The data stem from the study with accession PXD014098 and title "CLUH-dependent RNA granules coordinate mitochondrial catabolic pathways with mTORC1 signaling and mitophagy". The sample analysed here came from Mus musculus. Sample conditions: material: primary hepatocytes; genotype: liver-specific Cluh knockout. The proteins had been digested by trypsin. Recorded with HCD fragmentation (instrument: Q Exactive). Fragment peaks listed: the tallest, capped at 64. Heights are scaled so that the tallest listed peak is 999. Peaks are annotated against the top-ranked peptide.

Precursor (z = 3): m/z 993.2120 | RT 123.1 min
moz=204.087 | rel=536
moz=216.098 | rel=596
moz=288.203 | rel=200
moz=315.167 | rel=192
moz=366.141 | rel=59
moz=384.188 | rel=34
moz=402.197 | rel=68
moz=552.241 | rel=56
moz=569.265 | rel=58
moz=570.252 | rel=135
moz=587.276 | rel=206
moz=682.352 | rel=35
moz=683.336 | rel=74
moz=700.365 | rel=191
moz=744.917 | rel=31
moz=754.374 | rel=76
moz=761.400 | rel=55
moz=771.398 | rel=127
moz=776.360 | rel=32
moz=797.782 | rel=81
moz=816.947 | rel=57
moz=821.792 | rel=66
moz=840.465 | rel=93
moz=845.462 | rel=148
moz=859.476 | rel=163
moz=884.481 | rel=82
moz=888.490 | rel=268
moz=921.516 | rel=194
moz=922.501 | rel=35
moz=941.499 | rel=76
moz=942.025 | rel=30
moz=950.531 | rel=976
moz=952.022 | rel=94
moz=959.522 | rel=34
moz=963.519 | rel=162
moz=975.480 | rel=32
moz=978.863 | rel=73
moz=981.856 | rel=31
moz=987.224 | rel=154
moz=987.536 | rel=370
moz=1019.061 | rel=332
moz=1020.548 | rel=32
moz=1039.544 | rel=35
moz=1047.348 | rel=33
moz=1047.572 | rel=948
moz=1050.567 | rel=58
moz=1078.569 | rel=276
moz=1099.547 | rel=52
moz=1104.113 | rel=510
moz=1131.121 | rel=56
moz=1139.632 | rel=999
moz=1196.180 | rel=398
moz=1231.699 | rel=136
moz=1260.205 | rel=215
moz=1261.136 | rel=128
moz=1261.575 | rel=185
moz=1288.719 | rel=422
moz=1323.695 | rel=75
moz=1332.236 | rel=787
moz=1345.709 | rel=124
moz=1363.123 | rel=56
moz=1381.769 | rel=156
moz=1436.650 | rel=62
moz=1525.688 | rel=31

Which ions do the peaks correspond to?
216.10 b2
288.20 y2
315.17 b3
384.19 b4-H2O
402.20 b4
569.27 b7-H2O
570.25 b7-NH3
587.28 b7
682.35 b8-H2O
683.34 b8-NH3
700.37 b8
744.92 y13++
754.37 b9-NH3
771.40 b9
816.95 y15++
845.46 y16++
884.48 b10
888.49 y27+++
921.52 y28+++
941.50 b11
942.03 y18-NH3++
950.53 y18++
952.02 b21++
959.52 y29+++
987.54 p-NH3+++
1019.06 y19++
1047.57 y20++
1050.57 a12
1078.57 b12
1104.11 y21++
1131.12 y22-NH3++
1139.63 y22++
1196.18 y23++
1231.70 y24++
1260.21 y25++
1288.72 b14
1323.70 y27-NH3++
1332.24 y27++
1345.71 b15
1381.77 y28++

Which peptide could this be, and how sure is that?
TNVSGGAIALGHPLGGSGSRITAHLVHELR
Est. probability: 99%